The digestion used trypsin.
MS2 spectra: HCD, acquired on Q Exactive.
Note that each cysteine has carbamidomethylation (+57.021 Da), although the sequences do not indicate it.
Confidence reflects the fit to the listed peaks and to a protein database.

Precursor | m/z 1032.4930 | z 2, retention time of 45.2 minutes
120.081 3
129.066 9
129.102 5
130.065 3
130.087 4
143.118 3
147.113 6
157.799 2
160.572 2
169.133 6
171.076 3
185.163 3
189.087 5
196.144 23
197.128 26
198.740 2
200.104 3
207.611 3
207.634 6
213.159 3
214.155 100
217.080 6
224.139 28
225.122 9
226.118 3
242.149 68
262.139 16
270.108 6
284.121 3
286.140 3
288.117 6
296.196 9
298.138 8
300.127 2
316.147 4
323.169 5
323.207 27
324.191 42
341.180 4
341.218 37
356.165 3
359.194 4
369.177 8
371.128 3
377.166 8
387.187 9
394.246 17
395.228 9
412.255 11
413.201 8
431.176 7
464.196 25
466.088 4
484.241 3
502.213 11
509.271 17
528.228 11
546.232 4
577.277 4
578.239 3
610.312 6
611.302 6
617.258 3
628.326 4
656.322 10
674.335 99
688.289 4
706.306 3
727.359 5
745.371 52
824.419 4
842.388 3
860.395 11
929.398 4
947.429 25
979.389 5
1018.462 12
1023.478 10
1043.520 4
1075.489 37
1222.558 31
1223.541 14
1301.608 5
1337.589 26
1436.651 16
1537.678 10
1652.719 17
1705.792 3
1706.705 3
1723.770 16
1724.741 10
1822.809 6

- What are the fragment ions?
  y_1 +K 147.11, y_2 +D 262.14, y_3 +D 377.17, y_4 +S 464.20, y_5 +L 577.28, y_6 +P 674.34, y_7 +A 745.37, y_8 +D 860.40, y_9 +S 947.43, y_10 +A 1018.46, y_11 +G 1075.49, y_12 +F 1222.56, y_13 +D 1337.59, y_14 +V 1436.65, y_16 +N(deam)T 1652.72, y_17 +A 1723.77, y_18 +V 1822.81, b_2 +QI 242.15, b_3 +V 341.22, b_4 +A 412.26, b_6 +N(deam)T 628.33, y_1-H2O 129.10, y_1-NH3 130.09, y_6-H2O 656.32, y_7-H2O 727.36, y_8-H2O 842.39, b_2-H2O 224.14, b_2-NH3 225.12, b_3-H2O 323.21, b_3-NH3 324.19, b_4-H2O 394.25, b_4-NH3 395.23, b_5-H2O 509.27, b_6-H2O 610.31, b_6-NH3 611.30, b_8-H2O 824.42, b_13-H2O 1301.61, a_2 214.16, precursor-H2O^2 1023.48, int. GA 129.07, int. IV-CO 185.16, int. N(deam)T-CO 189.09, int. IV 213.16, int. N(deam)T 217.08, int. AN(deam)T-H2O 270.11, int. VAN(deam) 286.14, int. AN(deam)T 288.12, int. N(deam)TV-H2O 298.14, int. N(deam)TV 316.15, int. VAN(deam)T 387.19, int. PLSD 413.20, int. N(deam)TVD 431.18, int. PLSDD 528.23, imm F 120.08

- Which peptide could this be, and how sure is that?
  QIVAN(deam)TVDFGASDAPLSDDK, probability 99%

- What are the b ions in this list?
  b2, b3, b4 and b6.

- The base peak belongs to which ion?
  m/z 214.155 is identified as a_2, representing the first 2 residues (QI), charge 1+, minus CO.

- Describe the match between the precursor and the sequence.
  Theory gives m/z 1032.4920; the error is then +0.9 ppm.